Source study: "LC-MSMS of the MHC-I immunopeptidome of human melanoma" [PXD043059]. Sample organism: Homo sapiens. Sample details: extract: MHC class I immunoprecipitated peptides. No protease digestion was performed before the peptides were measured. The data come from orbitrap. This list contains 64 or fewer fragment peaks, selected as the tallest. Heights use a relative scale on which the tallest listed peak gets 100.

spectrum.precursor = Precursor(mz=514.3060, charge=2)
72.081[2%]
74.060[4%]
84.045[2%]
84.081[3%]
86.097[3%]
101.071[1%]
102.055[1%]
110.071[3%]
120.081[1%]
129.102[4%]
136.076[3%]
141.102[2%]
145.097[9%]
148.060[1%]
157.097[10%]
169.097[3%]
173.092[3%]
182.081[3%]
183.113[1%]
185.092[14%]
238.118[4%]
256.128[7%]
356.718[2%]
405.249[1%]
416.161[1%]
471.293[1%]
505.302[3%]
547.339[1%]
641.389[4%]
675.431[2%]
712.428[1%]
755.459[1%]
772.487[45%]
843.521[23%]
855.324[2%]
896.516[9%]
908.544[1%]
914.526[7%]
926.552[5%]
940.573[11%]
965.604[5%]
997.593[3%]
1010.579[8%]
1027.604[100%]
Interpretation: SPAPKRMKL
Chance of being right: 99%
Calculated mass: 1026.6008 Da | Mass error: -3.3 ppm | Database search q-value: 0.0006 | From protein: Class E basic helix-loop-helix protein 41 (BHLHE41, Q9C0J9) | Taxon: Homo sapiens
Annotation: 84.081 (immonium K-NH3), 86.097 (immonium L/I), 141.102 (internal PA-CO), 157.097 (a2), 169.097 (internal PA), 185.092 (b2), 238.118 (b3-H2O), 256.128 (b3), 505.302 (parent-H2O²⁺), 547.339 (y4), 641.389 (internal PKRMK), 675.431 (y5), 755.459 (y6-NH3), 772.487 (y6), 843.521 (y7), 896.516 (b8), 940.573 (y8), 1027.604 (parent)